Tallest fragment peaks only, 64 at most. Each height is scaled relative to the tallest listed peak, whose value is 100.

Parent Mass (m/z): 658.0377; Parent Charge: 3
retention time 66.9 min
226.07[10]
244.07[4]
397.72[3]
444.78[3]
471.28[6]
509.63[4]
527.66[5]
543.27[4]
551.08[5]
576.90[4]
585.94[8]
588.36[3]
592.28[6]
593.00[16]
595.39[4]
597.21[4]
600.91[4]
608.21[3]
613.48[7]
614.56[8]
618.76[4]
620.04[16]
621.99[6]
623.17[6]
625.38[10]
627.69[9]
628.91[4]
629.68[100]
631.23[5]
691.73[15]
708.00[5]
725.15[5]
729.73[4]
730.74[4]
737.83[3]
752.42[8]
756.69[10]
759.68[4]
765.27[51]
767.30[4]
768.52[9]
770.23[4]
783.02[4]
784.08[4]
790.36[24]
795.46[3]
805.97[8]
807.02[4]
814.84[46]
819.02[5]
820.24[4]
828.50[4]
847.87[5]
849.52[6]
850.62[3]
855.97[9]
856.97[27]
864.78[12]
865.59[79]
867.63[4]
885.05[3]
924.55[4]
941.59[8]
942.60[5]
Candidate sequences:
#1 DKTVFVNNLPARVVTNKG: 90%
Modifications: none | Formula: C87H146N26O26 | Monoisotopic mass: 1971.0902 Da | Explained intensity: 29% | Bonds covered: 7 of 17 | Order not fixed by the main ion series: V6-L9, P10-N16, K17-G18
Labelled peaks:
226.07[10] "b(2)-H2O"
244.07[4] "b(2)"
397.72[3] "?"
444.78[3] "?"
471.28[6] "y(9)++"
509.63[4] "?"
527.66[5] "?"
543.27[4] "?"
551.08[5] "?"
576.90[4] "?"
585.94[8] "?"
588.36[3] "?"
592.28[6] "?"
593.00[16] "?"
595.39[4] "?"
597.21[4] "?"
600.91[4] "?"
608.21[3] "?"
613.48[7] "?"
614.56[8] "?"
618.76[4] "?"
620.04[16] "y(17)+++"
621.99[6] "?"
623.17[6] "?"
625.38[10] "?"
627.69[9] "?"
628.91[4] "?"
629.68[100] "?"
631.23[5] "?"
691.73[15] "y(13)++"
708.00[5] "?"
725.15[5] "?"
729.73[4] "?"
730.74[4] "?"
737.83[3] "?"
752.42[8] "?"
756.69[10] "?"
759.68[4] "?"
765.27[51] "y(14)++"
767.30[4] "?"
768.52[9] "b(14)-H2O++"
770.23[4] "?"
783.02[4] "?"
784.08[4] "?"
790.36[24] "?"
795.46[3] "?"
805.97[8] "?"
807.02[4] "?"
814.84[46] "y(15)++"
819.02[5] "?"
820.24[4] "?"
828.50[4] "?"
847.87[5] "?"
849.52[6] "?"
850.62[3] "?"
855.97[9] "y(16)-H2O++"
856.97[27] "?"
864.78[12] "y(16)++"
865.59[79] "?"
867.63[4] "?"
885.05[3] "b(16)++"
924.55[4] "?"
941.59[8] "y(9)"
942.60[5] "y(9) M+1"

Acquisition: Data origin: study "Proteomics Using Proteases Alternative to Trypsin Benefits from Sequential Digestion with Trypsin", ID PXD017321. The biological material was derived from Schizosaccharomyces pombe OY26. The study compares proteases alternative to trypsin (elastase, AspN, GluC, chymotrypsin, proteinase K), alone or in sequential digestion with trypsin, for protein identification and sequence coverage in fission yeast whole cell lysates. The runs deposited here are replicate digests of one lysate with AspN or GluC. Sample details: strain: oy26; material: whole cell lysate; extract: in-gel digest with AspN. The peptides result from digestion with Asp-N. Fragment spectra were generated by CID and measured on LTQ Orbitrap Elite. MS2 resolution: low (0.5 m/z tolerance).